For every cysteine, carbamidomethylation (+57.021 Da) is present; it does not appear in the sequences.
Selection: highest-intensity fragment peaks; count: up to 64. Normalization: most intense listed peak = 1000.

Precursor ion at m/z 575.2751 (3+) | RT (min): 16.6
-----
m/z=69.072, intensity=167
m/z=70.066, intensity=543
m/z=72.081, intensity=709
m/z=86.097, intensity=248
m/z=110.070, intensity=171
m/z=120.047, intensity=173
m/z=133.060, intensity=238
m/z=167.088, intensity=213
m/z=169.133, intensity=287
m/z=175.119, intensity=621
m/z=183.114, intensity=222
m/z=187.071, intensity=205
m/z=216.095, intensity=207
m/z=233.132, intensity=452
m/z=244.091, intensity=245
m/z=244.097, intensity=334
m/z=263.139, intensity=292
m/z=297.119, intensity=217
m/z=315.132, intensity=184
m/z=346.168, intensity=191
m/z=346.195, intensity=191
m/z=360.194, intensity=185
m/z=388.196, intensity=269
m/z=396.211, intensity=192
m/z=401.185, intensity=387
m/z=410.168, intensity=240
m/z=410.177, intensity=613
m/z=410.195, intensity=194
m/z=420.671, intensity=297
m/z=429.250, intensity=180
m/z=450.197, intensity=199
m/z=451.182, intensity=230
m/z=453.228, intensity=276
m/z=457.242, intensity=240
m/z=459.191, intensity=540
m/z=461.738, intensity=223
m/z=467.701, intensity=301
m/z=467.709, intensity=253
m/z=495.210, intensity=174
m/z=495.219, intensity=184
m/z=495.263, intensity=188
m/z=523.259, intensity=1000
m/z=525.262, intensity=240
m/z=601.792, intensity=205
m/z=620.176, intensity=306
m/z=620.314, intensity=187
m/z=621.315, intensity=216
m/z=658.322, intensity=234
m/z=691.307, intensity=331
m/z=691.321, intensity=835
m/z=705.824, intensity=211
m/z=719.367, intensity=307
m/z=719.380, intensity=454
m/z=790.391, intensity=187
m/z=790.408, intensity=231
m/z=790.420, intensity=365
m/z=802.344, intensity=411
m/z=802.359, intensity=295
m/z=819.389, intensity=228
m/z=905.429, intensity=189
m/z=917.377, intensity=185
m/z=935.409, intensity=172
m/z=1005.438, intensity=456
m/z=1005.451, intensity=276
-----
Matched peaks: imm. P 70.066, imm. V 72.081, imm. L/I 86.097, y1+ 175.119, int. AD 187.071, b2+ 263.139, int. ADQ 315.132, y5++ 346.168, int. VM[Oxidation]L 360.194, y6-H2O++ 401.185, b3+ 410.177, y6++ 410.195, y7-NH3++ 459.191, y7++ 467.709, a4+ 495.263, b4+ 523.259, b5+ 620.314, y5+ 691.321, b6+ 719.380, b7+ 790.420, y6-NH3+ 802.344, y6+ 819.389, b8+ 905.429, y7-NH3+ 917.377, y8+ 1005.438
Plausible peptides:
#1 YVM[Oxidation]LPVADQDQCIR: 99%
Elemental formula: C73H118N20O24S2
Monoisotopic mass: 1722.8069 Da
Cleavages seen: 9 of 13
From protein: Haptoglobin (HP, P00738)
Protein positions: 298-311
Taxon: Homo sapiens
Order not fixed by the main ion series: Y1-V2, D10-I13

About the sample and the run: Taxon: Homo sapiens. Sample details: run type: pooled QC; method: iterative MS/MS, 4 µl injection, HSA/immunoglobulin depleted. The digesting enzyme was trypsin. Ions fragmented via CID.